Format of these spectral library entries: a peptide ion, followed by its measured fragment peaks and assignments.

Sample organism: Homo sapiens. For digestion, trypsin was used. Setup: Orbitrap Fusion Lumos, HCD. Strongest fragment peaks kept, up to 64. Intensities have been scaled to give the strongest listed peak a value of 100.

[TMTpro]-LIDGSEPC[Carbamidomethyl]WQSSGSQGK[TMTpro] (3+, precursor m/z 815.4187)
115.087 5
159.092 38 Imm-W
178.408 31
199.071 3
230.096 12 internal PC[Carbamidomethyl]-CO
230.170 4
258.091 25 internal PC[Carbamidomethyl]
298.118 5
305.214 6 whole tag
309.698 3
315.145 5 internal WQ
319.123 3 internal SSGS
353.161 4
369.122 3
390.304 4 a1
416.175 5
418.299 17 b1
444.170 8 internal PC[Carbamidomethyl]W
451.252 3
451.320 14 y1
461.196 5
475.176 3 internal C[Carbamidomethyl]WQ
508.342 52 y2
531.383 14 b2
539.315 4
546.357 5
572.228 12 internal PC[Carbamidomethyl]WQ
619.374 7 y3-NH3
636.333 3
636.400 15 y3
646.410 20 b3
652.399 7
659.260 3 internal PC[Carbamidomethyl]WQS
659.442 3
703.431 7 b4
723.432 15 y4
758.510 3
762.466 2 a5
763.372 3 y11^2+
763.874 3 y11^2+ M+1
772.452 8 b5-H2O
780.453 25 y5
783.926 13
790.463 19 b5
849.476 2 y6-H2O
867.485 19 y6
873.500 2
891.510 13 a6
901.494 14 b6-H2O
918.500 5
919.505 100 b6
936.507 4 y7-H2O
954.517 33 y7
1064.564 2 y8-H2O
1065.553 6 y8-NH3
1082.576 7 y8
1085.579 8
1148.593 6 a8
1158.577 3 b8-H2O
1176.589 22 b8
1268.656 3 y9
1334.671 3 a9
1362.669 3 b9
1363.670 3 b9 M+1
Reliability: 0.99

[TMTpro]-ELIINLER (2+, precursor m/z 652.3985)
110.071 7
175.119 46 y1
178.402 17
178.409 100
201.123 9
213.086 7
228.134 6
230.170 14
270.108 5
305.214 14 whole tag
335.204 6
388.288 6
390.304 6
418.298 13
433.273 5
434.257 16 b1
441.243 6
451.320 20
466.229 6
487.319 8
505.330 27
514.261 9 y4-NH3
532.341 9
547.340 21 b2
565.363 26
576.282 15
576.783 17
601.814 10
623.367 6
624.404 18
634.387 9
641.404 5
643.392 7 p-H2O^2+
644.372 5 y5
660.425 42 b3
668.323 8
669.401 8
674.342 11
674.844 16
757.455 5 y6
773.509 16 b4
803.446 7
818.457 10
870.540 25 y7
882.455 24
887.550 18 b5
929.499 5
1071.615 6
1074.623 9
1125.629 7
1126.628 11
1128.634 5
1129.665 7
1130.641 8
1131.646 9
1141.656 18
1142.653 59
1143.652 80
1146.662 52
1147.665 65
1148.554 7
1148.669 92
1172.651 6
1177.669 6
Reliability: 0.99

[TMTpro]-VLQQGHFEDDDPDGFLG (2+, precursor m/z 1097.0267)
110.071 11 Imm-H
120.081 6 Imm-F
178.405 68
178.412 10
213.086 7
230.170 5
270.108 16 internal PDG
305.214 5 whole tag
371.171 4
376.287 11 a1
389.181 24
404.283 29 b1
417.176 17 internal PDGF
470.288 20
484.285 34
502.266 8
517.367 21 b2
530.260 6 internal PDGFL
543.822 8
557.820 11
558.321 19
605.292 13 y6
622.199 6
622.341 18 b8^2+
622.842 20 b8^2+ M+1
645.425 20 b3
679.855 15 b9^2+
680.356 19 b9^2+ M+1
728.861 4 b10-NH3^2+
737.368 11 b10^2+
737.869 20 b10^2+ M+1
759.257 6
773.484 21 b4
785.875 11 b11-H2O^2+
786.377 27
794.881 48 b11^2+
795.383 100
816.278 8
830.505 26 b5
843.415 8 b12^2+
892.416 10 b13-NH3^2+
900.922 8 b13^2+
901.423 29
915.936 6
920.927 8 b14-NH3^2+
929.431 12 b14^2+
929.933 43
939.569 13 a6
967.565 22 b6
980.464 11
989.470 30
1003.467 12
1114.632 5 b7
1115.634 7
1185.479 4
1186.480 7
1243.675 5 b8
1244.676 5 b8 M+1
1359.706 5
1434.640 4
1473.734 4 b10
1474.732 6 b10 M+1
1588.754 9 b11
1589.759 18 b11 M+1
Reliability: 0.99

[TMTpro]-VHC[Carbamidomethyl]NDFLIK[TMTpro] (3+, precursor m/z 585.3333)
120.081 16 Imm-F
157.061 1
178.406 18
199.180 2
207.112 2
209.095 2
230.170 3
233.165 2
233.180 2
267.083 2
269.099 62
305.214 4 whole tag
310.125 16
355.686 2
356.178 12
364.691 20
378.188 4
378.689 100
379.146 3
387.202 1
388.288 2
399.202 2 b4-H2O^2+
399.694 9 b4-NH3^2+
404.686 3
407.141 2
408.207 15 b4^2+
413.200 7
419.257 31
422.205 6
430.718 1
434.205 3
439.197 11
442.718 6
443.211 5
447.710 18
448.206 3
450.318 3
451.320 63 y1
451.723 12
456.716 11 b5-H2O^2+
461.304 2
465.721 3 b5^2+
484.189 1
488.279 9
507.247 2
516.252 2
540.274 2
557.301 13
563.401 3
564.404 74 y2
575.311 14
616.338 1
677.488 21 y3
756.370 7
824.557 6 y4
843.402 4
902.438 2 a5
911.589 2
912.424 10 b5-H2O
930.434 16 b5
1049.508 5 a6
1059.492 4 b6-H2O
1077.502 13 b6
1190.586 3 b7
Reliability: 0.85

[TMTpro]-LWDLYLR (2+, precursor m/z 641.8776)
110.071 3
120.081 14
136.076 23 Imm-Y
156.113 4
158.092 7 y1-NH3
159.092 4 Imm-W
175.119 50 y1
178.404 44
178.411 47
230.170 8
233.180 4
249.160 8
271.176 14 y2-NH3
277.154 4
288.203 6 y2
302.113 3
305.214 9 whole tag
390.304 7 a1
415.198 4 internal WDL
418.298 22 b1
434.239 7 y3-NH3
451.265 5 y3
451.320 11
539.282 9
548.332 4
564.350 72 y4
598.366 6
605.382 3
633.374 3
638.351 14
663.352 4
679.376 4 y5
680.380 5
695.403 8
719.404 40 b3
720.408 42
736.453 4
737.417 6
832.489 18 b4
833.491 27
846.481 5
865.455 7 y6
866.458 17
968.562 3
979.545 6
995.551 7 b5
996.553 22
1051.575 7
1054.586 9
1104.587 5
1105.587 16
1108.599 7
1109.604 9
1111.605 13
1121.614 40
1122.612 100
1126.622 65
1127.626 69
1128.629 79
1149.608 3
1150.606 6
1151.604 6
1154.615 5
1155.622 6
Reliability: 0.99